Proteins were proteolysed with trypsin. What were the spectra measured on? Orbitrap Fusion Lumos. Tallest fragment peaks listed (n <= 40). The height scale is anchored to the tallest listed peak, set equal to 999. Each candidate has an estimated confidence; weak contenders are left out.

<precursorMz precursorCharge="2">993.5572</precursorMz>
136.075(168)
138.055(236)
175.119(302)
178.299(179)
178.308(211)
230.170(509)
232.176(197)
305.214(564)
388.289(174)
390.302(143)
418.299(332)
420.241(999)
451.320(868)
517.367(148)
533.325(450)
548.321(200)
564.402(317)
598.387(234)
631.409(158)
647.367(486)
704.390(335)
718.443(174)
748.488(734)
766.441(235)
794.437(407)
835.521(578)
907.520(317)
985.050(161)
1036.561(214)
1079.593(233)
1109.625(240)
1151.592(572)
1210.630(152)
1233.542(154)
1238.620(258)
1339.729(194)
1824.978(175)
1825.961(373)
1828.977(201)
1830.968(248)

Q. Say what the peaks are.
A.
451.320,y1 +K[TMTpro]
564.402,y2 +L
748.488,y4 +PS
835.521,y5 +S
1079.593,y7 +ED
420.241,b1 +[TMTpro]-D
533.325,b2 +L
647.367,b3 +N
794.437,b4 +F
907.520,b5 +L
1036.561,b6 +E
1151.592,b7 +D
1238.620,b8 +S
766.441,a4
1210.630,a8
985.050,parent-NH3²⁺
305.214,cleaved tag

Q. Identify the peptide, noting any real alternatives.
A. {"[TMTpro]-DLNFLEDSPSLK[TMTpro]": 0.99}

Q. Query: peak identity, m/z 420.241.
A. The identity of the m/z 420.241 peak is b1: the first residue (D), charge 1+.

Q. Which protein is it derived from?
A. Serine/threonine-protein kinase SIK2 (Sik2, Q8CFH6), residues 525 to 536.

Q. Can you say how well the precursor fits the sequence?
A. The deviation from the calculated m/z of 993.5556 is +1.6 ppm.